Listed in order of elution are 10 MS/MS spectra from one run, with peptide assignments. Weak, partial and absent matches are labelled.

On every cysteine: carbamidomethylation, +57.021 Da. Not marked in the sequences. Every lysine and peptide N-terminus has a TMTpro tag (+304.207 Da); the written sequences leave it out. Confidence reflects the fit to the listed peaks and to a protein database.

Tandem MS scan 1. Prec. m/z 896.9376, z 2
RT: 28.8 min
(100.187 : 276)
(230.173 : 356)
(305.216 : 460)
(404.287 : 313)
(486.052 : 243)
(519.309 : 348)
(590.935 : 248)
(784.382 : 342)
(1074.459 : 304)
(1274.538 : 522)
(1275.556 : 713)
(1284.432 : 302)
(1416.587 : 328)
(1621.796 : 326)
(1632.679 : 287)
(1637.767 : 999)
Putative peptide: VDSLGGPCCSPSPR
How sure: uncertain, 60%
Next best: nothing close
Matched peaks: 305.216 = cleaved tag, 404.287 = b1, 519.309 = b2, 1074.459 = y10, 1274.538 = y12

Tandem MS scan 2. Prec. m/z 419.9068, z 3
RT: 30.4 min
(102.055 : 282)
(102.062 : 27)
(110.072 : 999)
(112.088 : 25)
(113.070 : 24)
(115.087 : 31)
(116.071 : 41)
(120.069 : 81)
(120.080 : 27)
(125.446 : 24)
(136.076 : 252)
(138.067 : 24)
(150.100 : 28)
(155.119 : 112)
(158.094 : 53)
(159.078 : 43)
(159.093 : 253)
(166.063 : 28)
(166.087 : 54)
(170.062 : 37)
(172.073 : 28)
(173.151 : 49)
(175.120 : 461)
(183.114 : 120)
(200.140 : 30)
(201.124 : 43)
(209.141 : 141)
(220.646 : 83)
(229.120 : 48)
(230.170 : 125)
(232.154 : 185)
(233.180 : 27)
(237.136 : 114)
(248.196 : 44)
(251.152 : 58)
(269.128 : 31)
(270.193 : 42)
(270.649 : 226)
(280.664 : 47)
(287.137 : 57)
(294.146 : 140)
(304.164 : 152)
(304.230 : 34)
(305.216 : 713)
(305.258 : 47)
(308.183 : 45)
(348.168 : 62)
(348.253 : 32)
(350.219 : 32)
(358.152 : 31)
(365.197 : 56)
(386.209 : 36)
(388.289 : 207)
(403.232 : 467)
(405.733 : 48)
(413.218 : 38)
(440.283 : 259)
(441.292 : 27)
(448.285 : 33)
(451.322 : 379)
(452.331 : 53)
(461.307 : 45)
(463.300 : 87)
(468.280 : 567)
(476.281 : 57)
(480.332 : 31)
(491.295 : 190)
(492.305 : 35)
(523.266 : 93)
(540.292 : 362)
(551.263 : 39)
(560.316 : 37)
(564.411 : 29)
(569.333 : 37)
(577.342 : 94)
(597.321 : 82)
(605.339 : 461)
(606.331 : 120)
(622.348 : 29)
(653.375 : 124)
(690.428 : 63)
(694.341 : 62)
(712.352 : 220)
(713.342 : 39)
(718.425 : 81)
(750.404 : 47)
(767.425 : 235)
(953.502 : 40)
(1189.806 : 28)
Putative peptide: WNLHVER
How sure: secure, 99%
Next best: nothing close
PTMs: only the fixed ones
Bonds covered: 6 of 6
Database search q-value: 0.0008
Matched peaks: 102.055 = imm(E), 110.072 = imm(H), 112.088 = imm(R-NH3), 158.094 = y1-NH3, 159.093 = imm(W), 175.120 = y1, 201.124 = internal VE-CO, 209.141 = internal HV-CO, 229.120 = internal VE, 237.136 = internal HV, 251.152 = internal LH, 270.649 = y4++, 287.137 = y2-NH3, 304.164 = y2, 305.216 = cleaved tag, 350.219 = internal LHV, 365.197 = internal NLH, 386.209 = y3-NH3, 403.232 = y3, 463.300 = a1, 491.295 = b1, 523.266 = y4-NH3, 540.292 = y4, 577.342 = a2, 605.339 = b2, 653.375 = y5, 690.428 = a3, 718.425 = b3, 767.425 = y6

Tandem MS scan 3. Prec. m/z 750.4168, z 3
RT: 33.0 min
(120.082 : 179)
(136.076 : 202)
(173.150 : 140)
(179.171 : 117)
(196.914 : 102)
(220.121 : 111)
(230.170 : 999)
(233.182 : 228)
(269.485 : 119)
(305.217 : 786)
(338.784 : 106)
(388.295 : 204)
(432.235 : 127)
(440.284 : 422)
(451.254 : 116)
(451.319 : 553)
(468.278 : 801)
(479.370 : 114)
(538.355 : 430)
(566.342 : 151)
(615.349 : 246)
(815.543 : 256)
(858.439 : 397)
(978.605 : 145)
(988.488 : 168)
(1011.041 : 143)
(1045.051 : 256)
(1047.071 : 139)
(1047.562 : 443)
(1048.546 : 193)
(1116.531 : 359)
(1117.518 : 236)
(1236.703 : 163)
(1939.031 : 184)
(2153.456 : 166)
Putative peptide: YFQDEEYKSK
How sure: secure, 99%
Next best: nothing close
PTMs: only the fixed ones
Bonds covered: 6 of 9
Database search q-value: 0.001
Matched peaks: 120.082 = imm(F), 136.076 = imm(Y), 305.217 = cleaved tag, 440.284 = a1, 451.319 = y1, 468.278 = b1, 538.355 = y2, 615.349 = b2, 858.439 = b4, 1116.531 = b6

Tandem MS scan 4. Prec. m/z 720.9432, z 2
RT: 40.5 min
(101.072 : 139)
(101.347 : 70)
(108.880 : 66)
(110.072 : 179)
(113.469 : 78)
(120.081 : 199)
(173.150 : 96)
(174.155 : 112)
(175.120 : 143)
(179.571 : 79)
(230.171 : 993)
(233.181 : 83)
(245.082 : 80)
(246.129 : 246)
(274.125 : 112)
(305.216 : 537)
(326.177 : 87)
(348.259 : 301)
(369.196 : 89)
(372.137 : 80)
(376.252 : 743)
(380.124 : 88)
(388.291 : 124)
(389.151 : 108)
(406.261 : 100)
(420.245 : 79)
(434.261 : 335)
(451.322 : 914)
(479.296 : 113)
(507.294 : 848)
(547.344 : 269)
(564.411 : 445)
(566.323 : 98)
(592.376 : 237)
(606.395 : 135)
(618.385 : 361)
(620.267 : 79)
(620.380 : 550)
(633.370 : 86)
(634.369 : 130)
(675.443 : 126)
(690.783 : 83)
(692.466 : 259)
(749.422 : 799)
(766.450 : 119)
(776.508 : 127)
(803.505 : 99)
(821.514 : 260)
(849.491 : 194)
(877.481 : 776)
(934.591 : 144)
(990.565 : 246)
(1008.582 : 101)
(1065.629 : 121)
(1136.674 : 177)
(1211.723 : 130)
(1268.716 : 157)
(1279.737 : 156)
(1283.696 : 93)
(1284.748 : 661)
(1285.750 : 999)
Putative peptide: AMLEQLK
How sure: secure, 99%
Next best: nothing close
PTMs: only the fixed ones
Bonds covered: 6 of 6
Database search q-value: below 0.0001
Matched peaks: 101.072 = imm(Q), 305.216 = cleaved tag, 348.259 = a1, 376.252 = b1, 451.322 = y1, 479.296 = a2, 507.294 = b2, 564.411 = y2, 620.380 = b3, 675.443 = y3-NH3, 692.466 = y3, 749.422 = b4, 803.505 = y4-H2O, 821.514 = y4, 849.491 = a5, 877.481 = b5, 934.591 = y5, 990.565 = b6, 1065.629 = y6

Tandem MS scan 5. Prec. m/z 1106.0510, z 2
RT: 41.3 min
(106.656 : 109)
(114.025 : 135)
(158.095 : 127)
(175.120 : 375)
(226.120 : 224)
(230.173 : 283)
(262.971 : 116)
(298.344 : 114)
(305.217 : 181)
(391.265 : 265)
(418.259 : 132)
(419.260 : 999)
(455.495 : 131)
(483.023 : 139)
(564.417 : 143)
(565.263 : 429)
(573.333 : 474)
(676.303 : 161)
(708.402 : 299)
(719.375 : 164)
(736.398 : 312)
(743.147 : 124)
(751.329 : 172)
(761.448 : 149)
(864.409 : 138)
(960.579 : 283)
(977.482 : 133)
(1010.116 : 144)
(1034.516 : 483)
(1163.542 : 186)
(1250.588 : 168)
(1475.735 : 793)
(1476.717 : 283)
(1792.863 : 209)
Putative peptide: NPGYPQSEGLLGECMVR
How sure: secure, 99%
Next best: nothing close
PTMs: only the fixed ones
Bonds covered: 11 of 16
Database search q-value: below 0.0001
Matched peaks: 158.095 = y1-NH3, 175.120 = y1, 226.120 = internal PQ, 305.217 = cleaved tag, 391.265 = a1, 419.260 = b1, 565.263 = y4, 573.333 = b3, 676.303 = y5-H2O, 708.402 = a4, 719.375 = b4-NH3, 736.398 = b4, 751.329 = y6, 864.409 = y7, 977.482 = y8, 1034.516 = y9, 1163.542 = y10, 1250.588 = y11, 1792.863 = y16

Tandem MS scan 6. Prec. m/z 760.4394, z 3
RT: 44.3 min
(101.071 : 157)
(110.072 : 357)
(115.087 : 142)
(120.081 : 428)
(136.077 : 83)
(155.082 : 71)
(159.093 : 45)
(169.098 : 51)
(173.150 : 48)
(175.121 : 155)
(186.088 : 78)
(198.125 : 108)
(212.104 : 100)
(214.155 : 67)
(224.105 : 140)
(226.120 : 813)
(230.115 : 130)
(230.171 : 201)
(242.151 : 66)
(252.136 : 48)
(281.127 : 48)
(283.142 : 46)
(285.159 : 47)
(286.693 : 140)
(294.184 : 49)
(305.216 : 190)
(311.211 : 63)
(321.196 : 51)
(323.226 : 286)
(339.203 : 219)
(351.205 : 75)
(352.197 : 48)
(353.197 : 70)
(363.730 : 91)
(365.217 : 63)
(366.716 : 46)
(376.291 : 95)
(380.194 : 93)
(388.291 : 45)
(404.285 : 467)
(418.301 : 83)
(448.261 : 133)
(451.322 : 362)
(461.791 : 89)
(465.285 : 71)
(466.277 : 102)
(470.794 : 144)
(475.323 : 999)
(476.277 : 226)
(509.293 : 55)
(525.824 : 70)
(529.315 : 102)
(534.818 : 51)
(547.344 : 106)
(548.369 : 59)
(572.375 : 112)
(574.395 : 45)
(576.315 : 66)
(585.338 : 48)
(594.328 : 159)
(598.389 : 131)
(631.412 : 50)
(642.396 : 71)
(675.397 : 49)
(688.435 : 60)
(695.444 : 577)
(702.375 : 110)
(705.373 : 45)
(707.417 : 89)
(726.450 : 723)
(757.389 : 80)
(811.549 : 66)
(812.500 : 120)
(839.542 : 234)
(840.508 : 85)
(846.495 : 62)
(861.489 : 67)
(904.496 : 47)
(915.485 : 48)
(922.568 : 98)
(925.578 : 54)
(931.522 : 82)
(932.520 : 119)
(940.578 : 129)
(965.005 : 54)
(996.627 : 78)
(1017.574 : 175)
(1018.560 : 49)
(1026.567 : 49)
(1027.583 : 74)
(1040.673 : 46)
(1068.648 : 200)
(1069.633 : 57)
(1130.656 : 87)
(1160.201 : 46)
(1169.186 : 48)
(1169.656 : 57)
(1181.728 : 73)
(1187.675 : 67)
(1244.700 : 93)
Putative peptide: VLGGGGTGGGLGGPGSVPFK
How sure: secure, 99%
Next best: nothing close
PTMs: only the fixed ones
Bonds covered: 11 of 19
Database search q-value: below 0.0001
Matched peaks: 120.081 = imm(F), 212.104 = internal GGP, 285.159 = internal LGGG, 305.216 = cleaved tag, 376.291 = a1, 404.285 = b1, 451.322 = y1, 574.395 = b3, 598.389 = y2, 631.412 = b4, 688.435 = b5, 695.444 = y3, 1017.574 = b10, 1130.656 = b11, 1169.656 = b12-H2O, 1187.675 = b12, 1244.700 = b13

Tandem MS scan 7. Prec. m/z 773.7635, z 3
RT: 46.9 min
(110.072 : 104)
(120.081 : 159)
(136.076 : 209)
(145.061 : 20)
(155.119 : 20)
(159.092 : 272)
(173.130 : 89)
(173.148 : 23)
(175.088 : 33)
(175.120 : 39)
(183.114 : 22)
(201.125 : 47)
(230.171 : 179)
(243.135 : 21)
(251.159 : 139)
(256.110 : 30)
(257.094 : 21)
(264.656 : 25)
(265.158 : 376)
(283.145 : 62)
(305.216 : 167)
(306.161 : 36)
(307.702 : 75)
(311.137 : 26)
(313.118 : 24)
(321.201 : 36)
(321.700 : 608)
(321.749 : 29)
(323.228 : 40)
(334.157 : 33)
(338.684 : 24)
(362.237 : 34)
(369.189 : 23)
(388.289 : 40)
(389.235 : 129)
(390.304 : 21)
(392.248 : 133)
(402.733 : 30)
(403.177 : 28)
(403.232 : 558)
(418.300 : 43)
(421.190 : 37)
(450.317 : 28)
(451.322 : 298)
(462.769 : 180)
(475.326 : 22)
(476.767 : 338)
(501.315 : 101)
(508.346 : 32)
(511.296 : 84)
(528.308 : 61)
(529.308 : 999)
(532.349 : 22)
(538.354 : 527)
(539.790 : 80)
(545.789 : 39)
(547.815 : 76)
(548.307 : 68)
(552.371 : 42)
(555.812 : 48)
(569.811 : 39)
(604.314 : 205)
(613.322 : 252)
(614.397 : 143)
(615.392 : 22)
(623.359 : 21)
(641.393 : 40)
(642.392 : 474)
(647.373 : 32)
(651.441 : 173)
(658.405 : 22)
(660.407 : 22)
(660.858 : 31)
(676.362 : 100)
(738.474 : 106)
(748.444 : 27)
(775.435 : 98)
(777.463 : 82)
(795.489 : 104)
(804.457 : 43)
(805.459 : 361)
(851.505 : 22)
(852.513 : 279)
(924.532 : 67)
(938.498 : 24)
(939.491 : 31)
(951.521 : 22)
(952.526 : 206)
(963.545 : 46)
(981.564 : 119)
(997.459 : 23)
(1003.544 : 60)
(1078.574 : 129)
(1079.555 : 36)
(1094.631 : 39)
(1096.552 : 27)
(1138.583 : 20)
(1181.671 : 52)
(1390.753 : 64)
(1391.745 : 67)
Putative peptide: SHIYFWSLEGGSLSK
How sure: secure, 99%
Next best: nothing close
PTMs: only the fixed ones
Bonds covered: 14 of 14
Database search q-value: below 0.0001
Matched peaks: 110.072 = imm(H), 120.081 = imm(F), 136.076 = imm(Y), 145.061 = internal GS, 159.092 = imm(W), 173.130 = internal SL-CO, 183.114 = internal SL-H2O, 201.125 = internal SL, 243.135 = internal LE, 265.158 = b2++, 305.216 = cleaved tag, 306.161 = internal FW-CO, 321.700 = b3++, 334.157 = internal FW, 392.248 = b1, 403.177 = internal FWS-H2O, 403.232 = b4++, 421.190 = internal FWS, 451.322 = y1, 476.767 = b5++, 501.315 = a2, 511.296 = b2-H2O, 529.308 = b2, 538.354 = y2, 569.811 = b6++, 604.314 = b7-H2O++, 613.322 = b7++, 614.397 = a3, 642.392 = b3, 651.441 = y3, 660.858 = b8-H2O++, 738.474 = y4, 777.463 = a4, 795.489 = y5, 805.459 = b4, 852.513 = y6, 924.532 = a5, 952.526 = b5, 963.545 = y7-H2O, 981.564 = y7, 1094.631 = y8, 1181.671 = y9

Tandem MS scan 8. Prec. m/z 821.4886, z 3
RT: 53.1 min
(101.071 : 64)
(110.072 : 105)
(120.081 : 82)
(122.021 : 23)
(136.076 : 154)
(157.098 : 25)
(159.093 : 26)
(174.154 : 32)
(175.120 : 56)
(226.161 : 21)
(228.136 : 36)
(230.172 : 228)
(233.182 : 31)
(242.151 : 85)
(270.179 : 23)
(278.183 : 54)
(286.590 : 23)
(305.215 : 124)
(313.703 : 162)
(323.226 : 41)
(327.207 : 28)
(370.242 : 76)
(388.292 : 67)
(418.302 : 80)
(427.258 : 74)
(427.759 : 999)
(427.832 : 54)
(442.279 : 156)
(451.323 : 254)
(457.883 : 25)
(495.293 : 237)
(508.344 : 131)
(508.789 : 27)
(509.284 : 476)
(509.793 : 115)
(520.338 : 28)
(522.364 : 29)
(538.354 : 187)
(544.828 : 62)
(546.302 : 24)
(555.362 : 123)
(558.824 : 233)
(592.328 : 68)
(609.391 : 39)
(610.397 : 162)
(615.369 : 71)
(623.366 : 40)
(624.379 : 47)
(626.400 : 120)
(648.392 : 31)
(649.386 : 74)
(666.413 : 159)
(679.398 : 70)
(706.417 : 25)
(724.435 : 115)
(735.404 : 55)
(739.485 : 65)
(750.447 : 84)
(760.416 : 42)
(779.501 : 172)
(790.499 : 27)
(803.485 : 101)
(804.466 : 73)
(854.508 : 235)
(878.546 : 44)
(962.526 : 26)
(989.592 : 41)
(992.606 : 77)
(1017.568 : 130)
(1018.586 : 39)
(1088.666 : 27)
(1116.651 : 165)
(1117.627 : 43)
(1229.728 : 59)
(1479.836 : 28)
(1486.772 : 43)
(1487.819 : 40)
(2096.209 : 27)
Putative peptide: HIALDYVLQINVLQSK
How sure: probable, 90%
Next best: nothing close
PTMs: only the fixed ones
Bonds covered: 14 of 15
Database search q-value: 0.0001
Matched peaks: 101.071 = imm(Q), 110.072 = imm(H), 136.076 = imm(Y), 226.161 = y1++, 228.136 = internal IN, 242.151 = internal LQ, 278.183 = b2++, 305.215 = cleaved tag, 313.703 = b3++, 327.207 = internal INV, 370.242 = b4++, 427.759 = b5++, 442.279 = b1, 451.323 = y1, 509.284 = b6++, 520.338 = y2-H2O, 538.354 = y2, 544.828 = y7-NH3++, 555.362 = b2, 558.824 = b7++, 615.369 = b8++, 626.400 = b3, 648.392 = y3-H2O, 649.386 = y3-NH3, 666.413 = y3, 679.398 = b9++, 739.485 = b4, 779.501 = y4, 854.508 = b5, 992.606 = y6, 1017.568 = b6, 1088.666 = y7-NH3, 1116.651 = b7, 1229.728 = b8

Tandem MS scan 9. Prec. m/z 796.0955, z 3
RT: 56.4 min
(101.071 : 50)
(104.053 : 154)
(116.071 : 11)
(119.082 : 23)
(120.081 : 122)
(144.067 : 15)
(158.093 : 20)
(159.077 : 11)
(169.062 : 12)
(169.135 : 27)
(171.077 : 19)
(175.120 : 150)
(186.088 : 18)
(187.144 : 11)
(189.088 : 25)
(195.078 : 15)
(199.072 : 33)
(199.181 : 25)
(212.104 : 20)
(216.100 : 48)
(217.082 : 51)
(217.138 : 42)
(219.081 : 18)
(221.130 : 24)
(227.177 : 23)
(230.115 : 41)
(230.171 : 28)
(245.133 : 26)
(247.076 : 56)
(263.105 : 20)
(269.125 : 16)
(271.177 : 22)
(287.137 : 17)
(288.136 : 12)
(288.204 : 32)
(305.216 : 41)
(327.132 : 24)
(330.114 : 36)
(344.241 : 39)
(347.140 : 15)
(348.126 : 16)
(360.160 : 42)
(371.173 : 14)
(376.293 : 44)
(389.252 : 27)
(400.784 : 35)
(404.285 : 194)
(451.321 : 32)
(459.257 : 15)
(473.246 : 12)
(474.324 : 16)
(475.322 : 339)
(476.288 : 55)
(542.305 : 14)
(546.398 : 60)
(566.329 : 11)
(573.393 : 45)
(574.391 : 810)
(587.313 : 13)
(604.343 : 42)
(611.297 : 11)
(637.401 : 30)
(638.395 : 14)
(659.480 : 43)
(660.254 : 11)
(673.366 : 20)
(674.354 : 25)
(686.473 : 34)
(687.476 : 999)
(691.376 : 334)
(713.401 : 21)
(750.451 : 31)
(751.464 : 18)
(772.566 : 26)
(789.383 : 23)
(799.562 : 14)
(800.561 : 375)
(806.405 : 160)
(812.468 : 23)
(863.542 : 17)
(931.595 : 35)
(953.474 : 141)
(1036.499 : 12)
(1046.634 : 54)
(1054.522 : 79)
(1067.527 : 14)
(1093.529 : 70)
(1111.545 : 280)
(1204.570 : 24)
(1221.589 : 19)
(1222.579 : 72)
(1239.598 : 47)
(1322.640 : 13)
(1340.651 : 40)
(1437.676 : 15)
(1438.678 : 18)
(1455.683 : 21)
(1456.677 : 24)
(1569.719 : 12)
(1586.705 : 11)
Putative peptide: VAVLLMDTQGTFDSQSTLR
How sure: secure, 99%
Next best: nothing close
PTMs: only the fixed ones
Bonds covered: 18 of 18
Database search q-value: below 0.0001
Matched peaks: 101.071 = imm(Q), 104.053 = imm(M), 120.081 = imm(F), 158.093 = y1-NH3, 159.077 = internal GT, 171.077 = internal ST-H2O, 175.120 = y1, 186.088 = internal QG, 189.088 = internal ST, 199.072 = internal DT-H2O, 199.181 = internal LL-CO, 212.104 = internal TQ-H2O, 216.100 = internal SQ, 217.082 = internal DT, 217.138 = internal LM-CO, 219.081 = internal MD-CO, 227.177 = internal LL, 230.115 = internal TQ, 245.133 = internal LM, 247.076 = internal MD, 263.105 = internal FD, 269.125 = internal TQG-H2O, 271.177 = y2-NH3, 287.137 = internal TQG, 288.204 = y2, 305.216 = cleaved tag, 330.114 = internal MDT-H2O, 348.126 = internal MDT, 360.160 = internal LMD, 376.293 = a1, 389.252 = y3, 404.285 = b1, 459.257 = y4-NH3, 473.246 = internal LLMD, 475.322 = b2, 476.288 = y4, 546.398 = a3, 574.391 = b3, 587.313 = y5-NH3, 604.343 = y5, 611.297 = y11-H2O++, 659.480 = a4, 673.366 = y6-H2O, 674.354 = y6-NH3, 687.476 = b4, 691.376 = y6, 772.566 = a5, 789.383 = y7-NH3, 800.561 = b5, 806.405 = y7, 931.595 = b6, 953.474 = y8, 1046.634 = b7, 1054.522 = y9, 1093.529 = y10-H2O, 1111.545 = y10, 1221.589 = y11-H2O, 1222.579 = y11-NH3, 1239.598 = y11, 1322.640 = y12-H2O, 1340.651 = y12, 1437.676 = y13-H2O, 1438.678 = y13-H2O iso1, 1455.683 = y13, 1456.677 = y13 iso1, 1586.705 = y14

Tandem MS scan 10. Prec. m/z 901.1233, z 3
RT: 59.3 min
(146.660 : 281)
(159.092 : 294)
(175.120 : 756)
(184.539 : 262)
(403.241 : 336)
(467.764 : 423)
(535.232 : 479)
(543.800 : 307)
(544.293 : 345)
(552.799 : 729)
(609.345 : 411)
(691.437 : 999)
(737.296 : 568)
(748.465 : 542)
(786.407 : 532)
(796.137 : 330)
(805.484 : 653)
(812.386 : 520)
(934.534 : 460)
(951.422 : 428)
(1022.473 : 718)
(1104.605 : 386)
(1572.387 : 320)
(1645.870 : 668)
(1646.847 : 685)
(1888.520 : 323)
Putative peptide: LSSVGGETSLAEMIATLSDACER
How sure: probable, 90%
Next best: nothing close
PTMs: only the fixed ones
Bonds covered: 9 of 22
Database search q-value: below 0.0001
Matched peaks: 175.120 = y1, 535.232 = y4, 691.437 = b4, 737.296 = y6, 748.465 = b5, 805.484 = b6, 934.534 = b7, 951.422 = y8, 1022.473 = y9, 1104.605 = b9-H2O

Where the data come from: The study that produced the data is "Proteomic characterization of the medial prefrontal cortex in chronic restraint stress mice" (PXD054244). The analysed material came from Mus musculus. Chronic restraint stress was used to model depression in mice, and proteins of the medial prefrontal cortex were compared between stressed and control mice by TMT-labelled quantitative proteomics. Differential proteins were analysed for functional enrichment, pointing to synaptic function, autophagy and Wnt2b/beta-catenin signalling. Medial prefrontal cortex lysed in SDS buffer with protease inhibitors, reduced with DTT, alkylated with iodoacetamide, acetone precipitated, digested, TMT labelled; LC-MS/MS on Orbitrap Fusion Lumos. Recorded for this sample: material: medial prefrontal cortex. Proteins were proteolysed with trypsin. Recorded on Orbitrap Fusion Lumos.